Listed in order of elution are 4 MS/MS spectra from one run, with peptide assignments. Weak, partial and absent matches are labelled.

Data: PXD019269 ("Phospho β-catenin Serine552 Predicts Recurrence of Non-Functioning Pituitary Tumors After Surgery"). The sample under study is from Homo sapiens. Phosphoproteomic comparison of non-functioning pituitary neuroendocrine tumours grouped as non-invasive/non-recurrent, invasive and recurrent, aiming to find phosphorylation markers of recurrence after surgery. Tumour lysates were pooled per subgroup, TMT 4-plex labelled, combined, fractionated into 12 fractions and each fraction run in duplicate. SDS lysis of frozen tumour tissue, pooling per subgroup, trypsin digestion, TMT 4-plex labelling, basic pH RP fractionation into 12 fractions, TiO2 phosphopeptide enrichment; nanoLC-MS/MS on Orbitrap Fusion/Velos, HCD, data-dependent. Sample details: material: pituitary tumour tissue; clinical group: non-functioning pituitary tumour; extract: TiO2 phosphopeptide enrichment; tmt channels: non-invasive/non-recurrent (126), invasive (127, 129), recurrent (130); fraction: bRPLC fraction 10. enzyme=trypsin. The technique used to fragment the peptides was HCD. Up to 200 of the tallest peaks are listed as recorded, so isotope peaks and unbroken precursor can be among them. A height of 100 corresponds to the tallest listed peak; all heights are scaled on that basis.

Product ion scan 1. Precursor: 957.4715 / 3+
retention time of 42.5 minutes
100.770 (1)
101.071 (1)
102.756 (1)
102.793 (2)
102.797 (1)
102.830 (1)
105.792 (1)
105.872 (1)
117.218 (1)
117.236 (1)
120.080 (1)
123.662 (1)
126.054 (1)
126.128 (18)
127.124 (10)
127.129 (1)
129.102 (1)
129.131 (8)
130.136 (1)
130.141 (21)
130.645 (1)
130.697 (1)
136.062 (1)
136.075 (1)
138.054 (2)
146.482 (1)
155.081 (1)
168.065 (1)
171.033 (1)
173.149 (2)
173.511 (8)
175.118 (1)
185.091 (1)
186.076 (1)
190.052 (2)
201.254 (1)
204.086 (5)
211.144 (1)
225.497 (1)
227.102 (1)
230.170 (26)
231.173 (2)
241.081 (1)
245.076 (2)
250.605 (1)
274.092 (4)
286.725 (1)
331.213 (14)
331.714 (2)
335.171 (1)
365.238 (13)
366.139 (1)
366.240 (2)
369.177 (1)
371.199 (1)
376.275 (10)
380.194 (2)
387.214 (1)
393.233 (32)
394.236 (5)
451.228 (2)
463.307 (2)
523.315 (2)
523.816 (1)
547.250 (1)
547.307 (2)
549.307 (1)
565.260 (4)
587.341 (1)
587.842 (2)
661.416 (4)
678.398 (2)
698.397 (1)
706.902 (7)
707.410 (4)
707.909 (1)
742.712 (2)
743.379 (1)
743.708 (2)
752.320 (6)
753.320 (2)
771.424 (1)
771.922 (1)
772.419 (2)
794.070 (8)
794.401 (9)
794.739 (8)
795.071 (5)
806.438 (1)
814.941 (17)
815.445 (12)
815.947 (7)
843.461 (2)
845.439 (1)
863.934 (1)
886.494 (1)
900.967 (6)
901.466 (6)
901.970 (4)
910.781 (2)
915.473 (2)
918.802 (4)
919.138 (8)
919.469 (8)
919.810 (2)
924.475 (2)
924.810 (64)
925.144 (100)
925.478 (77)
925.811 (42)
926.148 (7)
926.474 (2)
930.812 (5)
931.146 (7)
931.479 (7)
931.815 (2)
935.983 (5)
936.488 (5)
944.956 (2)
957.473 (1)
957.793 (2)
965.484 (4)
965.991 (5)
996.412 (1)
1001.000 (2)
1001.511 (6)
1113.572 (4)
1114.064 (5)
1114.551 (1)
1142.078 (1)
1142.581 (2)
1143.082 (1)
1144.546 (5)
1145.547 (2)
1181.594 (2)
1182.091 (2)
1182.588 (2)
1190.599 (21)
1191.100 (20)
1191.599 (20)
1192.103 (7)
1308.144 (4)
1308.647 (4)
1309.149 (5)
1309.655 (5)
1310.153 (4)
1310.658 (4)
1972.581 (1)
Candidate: [+229.1629]-YPGPQAEGDSEGLS[+79.9663]QGLVDREK[+229.1629]
Match probability: 0.98
Not ruled out: none in contention
Molecular formula: C114[13C]8H195N30[15N]2O45P
Bonds covered: 9 of 21
Precursor neutral mass: 2869.393 Da
Order not fixed by the main ion series: P2-G3, P4-Q5, E7-D9, S10-S14, G16-D19, R20-E21
What each peak is: imm Q 101.071 | tag reporter 126.128 | tag reporter 127.124 | tag reporter 127.129 | tag reporter 129.131 | tag reporter 130.136 | tag reporter 130.141 | imm Y 136.075 | int. PG 155.081 | intact tag 230.170 | intact tag 13C 231.173 | y3²⁺ 331.213 | y3²⁺ 13C 331.714 | a1 365.238 | a1 13C 366.240 | y1 376.275 | int. PGPQ 380.194 | b1 393.233 | b1 13C 394.236 | int. PGPQA 451.228 | y7²⁺ 523.315 | y7²⁺ 13C 523.816 | b3 547.307 | y8²⁺ 587.341 | y3 661.416 | y10-H3PO4²⁺ 678.398 | y11-H3PO4²⁺ 706.902 | y11-H3PO4²⁺ 13C 707.410 | y11-H3PO4²⁺ 13C2 707.909 | y12-H3PO4²⁺ 771.424 | y12-H3PO4²⁺ 13C 771.922 | b5 772.419 | y13-H3PO4²⁺ 814.941 | y13-H3PO4²⁺ 13C 815.445 | y13-H3PO4²⁺ 13C2 815.947 | b6 843.461 | y13²⁺ 863.934 | y15-H3PO4²⁺ 900.967 | y15-H3PO4²⁺ 13C 901.466 | y15-H3PO4²⁺ 13C2 901.970 | precursor-H3PO4³⁺ 924.810 | precursor-H3PO4³⁺ 13C 925.144 | precursor-H3PO4³⁺ 13C2 925.478 | precursor-H3PO4³⁺ 13C3 925.811 | precursor³⁺ 957.473 | y16-H3PO4²⁺ 965.484 | y16-H3PO4²⁺ 13C 965.991 | y17-H3PO4²⁺ 1001.000 | y19-H3PO4²⁺ 1113.572 | y20-H3PO4²⁺ 1142.078 | y20-H3PO4²⁺ 13C 1142.581 | y20-H3PO4²⁺ 13C2 1143.082 | b9 1144.546 | b9 13C 1145.547 | y21-H3PO4²⁺ 1190.599 | y21-H3PO4²⁺ 13C 1191.100 | y21-H3PO4²⁺ 13C2 1191.599 | y21-H3PO4²⁺ 13C3 1192.103

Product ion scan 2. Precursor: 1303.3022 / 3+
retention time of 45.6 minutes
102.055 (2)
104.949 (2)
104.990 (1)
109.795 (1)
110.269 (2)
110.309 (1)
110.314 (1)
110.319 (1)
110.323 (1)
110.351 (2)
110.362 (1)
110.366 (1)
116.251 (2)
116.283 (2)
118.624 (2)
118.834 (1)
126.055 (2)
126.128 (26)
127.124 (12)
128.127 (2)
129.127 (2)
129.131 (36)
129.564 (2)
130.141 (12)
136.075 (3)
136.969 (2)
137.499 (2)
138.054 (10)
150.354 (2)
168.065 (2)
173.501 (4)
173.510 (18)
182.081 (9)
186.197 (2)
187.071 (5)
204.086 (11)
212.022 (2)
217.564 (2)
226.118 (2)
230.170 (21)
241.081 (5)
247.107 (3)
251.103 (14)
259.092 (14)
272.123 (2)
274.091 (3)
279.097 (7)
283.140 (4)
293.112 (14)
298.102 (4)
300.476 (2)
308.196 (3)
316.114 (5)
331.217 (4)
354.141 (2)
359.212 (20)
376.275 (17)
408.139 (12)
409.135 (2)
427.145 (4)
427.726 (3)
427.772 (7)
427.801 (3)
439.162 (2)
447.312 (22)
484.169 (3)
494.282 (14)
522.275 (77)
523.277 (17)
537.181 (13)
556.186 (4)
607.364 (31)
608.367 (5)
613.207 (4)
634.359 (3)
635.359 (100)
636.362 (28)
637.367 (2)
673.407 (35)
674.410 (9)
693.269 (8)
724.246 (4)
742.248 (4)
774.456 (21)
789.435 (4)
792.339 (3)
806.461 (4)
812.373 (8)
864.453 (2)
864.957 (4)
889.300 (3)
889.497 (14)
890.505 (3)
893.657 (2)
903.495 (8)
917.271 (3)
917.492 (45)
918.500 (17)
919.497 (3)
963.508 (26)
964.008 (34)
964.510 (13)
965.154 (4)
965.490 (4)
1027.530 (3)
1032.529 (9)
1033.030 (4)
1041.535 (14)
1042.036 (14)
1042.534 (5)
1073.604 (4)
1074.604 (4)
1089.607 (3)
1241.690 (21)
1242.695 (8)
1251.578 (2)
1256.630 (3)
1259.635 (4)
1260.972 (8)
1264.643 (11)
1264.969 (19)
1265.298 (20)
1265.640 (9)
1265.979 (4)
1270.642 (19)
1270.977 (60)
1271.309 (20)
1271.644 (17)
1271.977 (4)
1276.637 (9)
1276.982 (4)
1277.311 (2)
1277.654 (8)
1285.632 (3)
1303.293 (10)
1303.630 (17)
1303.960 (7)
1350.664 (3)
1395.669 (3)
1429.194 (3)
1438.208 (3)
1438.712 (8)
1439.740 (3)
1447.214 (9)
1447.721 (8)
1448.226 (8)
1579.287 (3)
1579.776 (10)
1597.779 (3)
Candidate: [+229.1629]-EYIPGQPPLSQSSDSS[+79.9663]PTRNSEPAGLETPEAK[+229.1629]
Match probability: 0.70
Not ruled out: [+229.1629]-EYIPGQPPLSQSSDS[+79.9663]SPTRNSEPAGLETPEAK[+229.1629] (prob. 0.10)
The fragments leave the site open.
Precursor neutral mass: 3906.885 Da
What each peak is under the best match: imm E 102.055 | tag reporter 126.128 | tag reporter 127.124 | tag reporter 128.127 | tag reporter 129.127 | tag reporter 129.131 | tag reporter 130.141 | imm Y 136.075 | int. QP 226.118 | intact tag 230.170 | int. PGQ 283.140 | int. PPL 308.196 | a1 331.217 | b1 359.212 | y1 376.275 | y2 447.312 | a2 494.282 | b2 522.275 | b2 13C 523.277 | a3 607.364 | a3 13C 608.367 | b3 635.359 | b3 13C 636.362 | b3 13C2 637.367 | y4 673.407 | y4 13C 674.410 | y5 774.456 | b5 789.435 | y14²⁺ 864.453 | y14²⁺ 13C 864.957 | a6 889.497 | a6 13C 890.505 | y6 903.495 | b6 917.492 | b6 13C 918.500 | b6 13C2 919.497 | y16²⁺ 963.508 | y16²⁺ 13C 964.008 | y16²⁺ 13C2 964.510 | y18-H3PO4²⁺ 1041.535 | y18-H3PO4²⁺ 13C 1042.036 | y18-H3PO4²⁺ 13C2 1042.534 | y8 1073.604 | y8 13C 1074.604 | y10 1241.690 | y10 13C 1242.695 | precursor-H3PO4³⁺ 1270.642 | precursor-H3PO4³⁺ 13C 1270.977 | precursor-H3PO4³⁺ 13C2 1271.309 | precursor-H3PO4³⁺ 13C3 1271.644 | y26-H3PO4²⁺ 1447.214 | y26-H3PO4²⁺ 13C 1447.721 | y26-H3PO4²⁺ 13C2 1448.226

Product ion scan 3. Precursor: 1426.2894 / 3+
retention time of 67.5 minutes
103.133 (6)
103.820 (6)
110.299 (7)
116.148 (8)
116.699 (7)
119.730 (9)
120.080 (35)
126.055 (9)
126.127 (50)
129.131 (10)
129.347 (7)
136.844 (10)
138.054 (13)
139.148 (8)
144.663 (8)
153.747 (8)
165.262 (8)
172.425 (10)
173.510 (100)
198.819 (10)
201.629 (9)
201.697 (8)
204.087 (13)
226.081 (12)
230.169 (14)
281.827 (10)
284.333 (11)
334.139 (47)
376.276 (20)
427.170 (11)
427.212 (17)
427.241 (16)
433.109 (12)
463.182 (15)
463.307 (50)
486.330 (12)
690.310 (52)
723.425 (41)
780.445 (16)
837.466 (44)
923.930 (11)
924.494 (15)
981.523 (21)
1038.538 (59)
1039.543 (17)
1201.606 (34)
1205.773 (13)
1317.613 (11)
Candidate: [+42.0106]-SGFENLNTDFYQTSYSIDDQSQQSYDYGGSGGPYSK[+229.1629]
Match probability: 0.90
Not ruled out: none in contention
Molecular formula: C184[13C]4H263N44[15N]O70
Bonds covered: 12 of 35
Precursor neutral mass: 4275.846 Da
Order not fixed by the main ion series: S1-F3, N5-L6, N7-D26, P33-Y34
What each peak is: imm F 120.080 | tag reporter 126.127 | tag reporter 129.131 | intact tag 230.169 | b3 334.139 | y1 376.276 | b4 463.182 | y2 463.307 | b6 690.310 | y4 723.425 | y5 780.445 | y6 837.466 | y7 924.494 | y8 981.523 | y9 1038.538 | y9 13C 1039.543 | y10 1201.606

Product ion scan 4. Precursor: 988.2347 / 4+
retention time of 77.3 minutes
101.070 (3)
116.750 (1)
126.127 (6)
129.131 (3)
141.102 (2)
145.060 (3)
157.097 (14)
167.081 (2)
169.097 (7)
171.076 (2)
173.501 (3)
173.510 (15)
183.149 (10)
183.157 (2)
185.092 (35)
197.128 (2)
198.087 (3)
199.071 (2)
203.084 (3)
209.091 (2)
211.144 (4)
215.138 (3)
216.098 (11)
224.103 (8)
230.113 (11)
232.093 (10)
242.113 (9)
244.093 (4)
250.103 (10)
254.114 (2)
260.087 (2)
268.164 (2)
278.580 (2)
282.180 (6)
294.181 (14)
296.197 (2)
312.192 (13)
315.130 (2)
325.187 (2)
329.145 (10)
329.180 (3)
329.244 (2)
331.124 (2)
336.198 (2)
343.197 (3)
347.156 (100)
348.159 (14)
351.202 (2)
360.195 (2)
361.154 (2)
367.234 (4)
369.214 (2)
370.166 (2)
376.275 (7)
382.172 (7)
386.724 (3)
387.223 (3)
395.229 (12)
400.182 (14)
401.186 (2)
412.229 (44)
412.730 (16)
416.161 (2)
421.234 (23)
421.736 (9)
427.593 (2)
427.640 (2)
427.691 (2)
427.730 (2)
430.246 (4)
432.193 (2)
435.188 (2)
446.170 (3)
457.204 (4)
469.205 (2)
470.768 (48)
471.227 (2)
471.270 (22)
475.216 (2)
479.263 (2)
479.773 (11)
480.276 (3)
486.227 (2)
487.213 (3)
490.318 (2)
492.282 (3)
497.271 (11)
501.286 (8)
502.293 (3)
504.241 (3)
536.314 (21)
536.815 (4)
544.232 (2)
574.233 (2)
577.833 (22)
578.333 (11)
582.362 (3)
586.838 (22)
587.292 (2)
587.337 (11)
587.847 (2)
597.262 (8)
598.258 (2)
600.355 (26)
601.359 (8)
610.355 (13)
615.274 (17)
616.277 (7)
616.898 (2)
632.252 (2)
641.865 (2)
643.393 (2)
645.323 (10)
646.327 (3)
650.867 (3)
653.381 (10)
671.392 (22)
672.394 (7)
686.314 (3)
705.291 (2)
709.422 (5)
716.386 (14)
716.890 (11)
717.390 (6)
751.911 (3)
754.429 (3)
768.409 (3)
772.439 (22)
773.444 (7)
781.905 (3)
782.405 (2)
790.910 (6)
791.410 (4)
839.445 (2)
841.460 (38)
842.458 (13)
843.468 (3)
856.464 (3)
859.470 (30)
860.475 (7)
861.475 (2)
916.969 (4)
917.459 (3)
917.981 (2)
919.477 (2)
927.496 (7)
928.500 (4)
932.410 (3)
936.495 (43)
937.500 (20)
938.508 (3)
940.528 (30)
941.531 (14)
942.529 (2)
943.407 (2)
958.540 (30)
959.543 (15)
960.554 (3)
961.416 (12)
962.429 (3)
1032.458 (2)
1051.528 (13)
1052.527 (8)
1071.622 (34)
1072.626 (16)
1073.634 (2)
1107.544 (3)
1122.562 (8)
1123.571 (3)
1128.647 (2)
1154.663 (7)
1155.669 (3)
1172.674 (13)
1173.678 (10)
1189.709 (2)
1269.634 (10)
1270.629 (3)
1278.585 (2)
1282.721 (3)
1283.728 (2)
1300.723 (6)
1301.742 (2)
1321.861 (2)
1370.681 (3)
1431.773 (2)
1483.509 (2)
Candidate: [+229.1629]-AEAVATSVLTQMADQSTEPALSQIVM[+15.9949]APSSQSQPSGS
Match probability: 0.90
Not ruled out: none in contention
Molecular formula: C161[13C]4H274N43[15N]O63S2
Bonds covered: 16 of 36
Precursor neutral mass: 3948.910 Da
Order not fixed by the main ion series: A1-E2, A13-M26, P28-S32, S35-S37
What each peak is: imm Q 101.070 | tag reporter 126.127 | tag reporter 129.131 | y2-H2O 145.060 | int. PSG-H2O 224.103 | y3-H2O 232.093 | int. PSG 242.113 | y3 250.103 | int. PAL 282.180 | int. ADQ 315.130 | int. LTQ-H2O 325.187 | y4-H2O 329.145 | int. LSQ 329.180 | int. DQS 331.124 | int. LTQ 343.197 | y4 347.156 | y4 13C 348.159 | int. IVM[+15.9949] 360.195 | int. TQM 361.154 | int. PALS 369.214 | int. PSSQ 400.182 | int. PSSQ 13C 401.186 | b2 430.246 | int. TQMA 432.193 | int. QMAD 446.170 | y5-H2O 457.204 | y5 475.216 | int. PSSQS 487.213 | int. PALSQ 497.271 | b3 501.286 | b3 13C 502.293 | y6-H2O 544.232 | b4 600.355 | b4 13C 601.359 | int. PALSQI 610.355 | int. PSSQSQ 615.274 | int. PSSQSQ 13C 616.277 | a5 643.393 | b5-H2O 653.381 | b5 671.392 | b5 13C 672.394 | b6-H2O 754.429 | b6 772.439 | b6 13C 773.444 | b7-H2O 841.460 | b7-H2O 13C 842.458 | b7-H2O 13C2 843.468 | b7 859.470 | b7 13C 860.475 | b7 13C2 861.475 | b8-H2O 940.528 | b8-H2O 13C 941.531 | b8-H2O 13C2 942.529 | y10-H2O 943.407 | b8 958.540 | b8 13C 959.543 | b8 13C2 960.554 | y10 961.416 | y11 1032.458 | b9 1071.622 | b9 13C 1072.626 | b9 13C2 1073.634 | b10-H2O 1154.663 | b10-H2O 13C 1155.669 | b10 1172.674 | b10 13C 1173.678 | b11-H2O 1282.721 | b11-H2O 13C 1283.728 | b11 1300.723 | b12 1431.773